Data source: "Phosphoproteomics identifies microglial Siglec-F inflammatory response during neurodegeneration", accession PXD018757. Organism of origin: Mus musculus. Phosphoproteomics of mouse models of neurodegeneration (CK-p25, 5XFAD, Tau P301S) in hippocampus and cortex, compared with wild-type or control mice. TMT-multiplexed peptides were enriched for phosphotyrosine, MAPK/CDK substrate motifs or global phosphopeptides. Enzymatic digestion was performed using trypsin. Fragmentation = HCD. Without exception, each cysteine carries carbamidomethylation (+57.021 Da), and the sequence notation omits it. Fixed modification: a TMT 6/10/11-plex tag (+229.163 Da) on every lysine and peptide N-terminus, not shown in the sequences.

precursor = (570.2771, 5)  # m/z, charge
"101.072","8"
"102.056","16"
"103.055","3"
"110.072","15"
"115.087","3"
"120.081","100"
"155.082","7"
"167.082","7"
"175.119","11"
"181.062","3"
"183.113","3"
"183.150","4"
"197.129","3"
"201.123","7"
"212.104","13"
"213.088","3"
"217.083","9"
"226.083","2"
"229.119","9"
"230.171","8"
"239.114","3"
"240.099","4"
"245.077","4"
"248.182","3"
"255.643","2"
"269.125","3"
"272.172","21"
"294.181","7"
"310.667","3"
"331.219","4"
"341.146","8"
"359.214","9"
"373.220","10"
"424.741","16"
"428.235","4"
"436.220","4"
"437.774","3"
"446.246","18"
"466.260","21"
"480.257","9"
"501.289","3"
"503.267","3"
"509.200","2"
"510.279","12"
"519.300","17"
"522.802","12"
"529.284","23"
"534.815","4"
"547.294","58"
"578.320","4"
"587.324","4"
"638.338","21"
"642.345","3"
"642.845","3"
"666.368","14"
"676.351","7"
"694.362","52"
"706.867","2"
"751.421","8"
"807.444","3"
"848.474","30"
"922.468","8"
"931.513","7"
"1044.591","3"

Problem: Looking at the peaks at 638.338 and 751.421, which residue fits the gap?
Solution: The residue matching the gap of 113.083 is leucine or isoleucine (L/I), residue mass 113.084.

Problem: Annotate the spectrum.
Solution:
- 101.072: imm. Q
- 102.056: imm. E
- 110.072: imm. H
- 120.081: imm. F
- 155.082: GP internal
- 175.119: y1
- 201.123: LD-CO internal
- 212.104: PN internal
- 217.083: DE-CO internal
- 229.119: LD internal
- 230.171: whole tag
- 239.114: HT internal
- 245.077: DE internal
- 255.643: y4^2
- 269.125: GPN internal
- 272.172: y2
- 310.667: y5-H2O^2
- 331.219: a1
- 341.146: PNE internal
- 359.214: b1
- 373.220: y3
- 424.741: y7^2
- 428.235: b2-H2O
- 446.246: b2
- 466.260: y8-H3PO4^2
- 480.257: LQHT internal
- 510.279: y4
- 519.300: a3
- 522.802: y9-H3PO4^2
- 529.284: b3-H2O
- 547.294: b3
- 587.324: y10-H3PO4^2
- 638.338: y5
- 666.368: a4
- 676.351: b4-H2O
- 694.362: b4
- 751.421: y6
- 807.444: b5
- 848.474: y7
- 922.468: b6
- 931.513: y8-H3PO4
- 1044.591: y9-H3PO4

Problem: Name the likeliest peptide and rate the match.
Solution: ESTFLDEGPNEQEIT[Phospho]PLQHTPR - high, 99%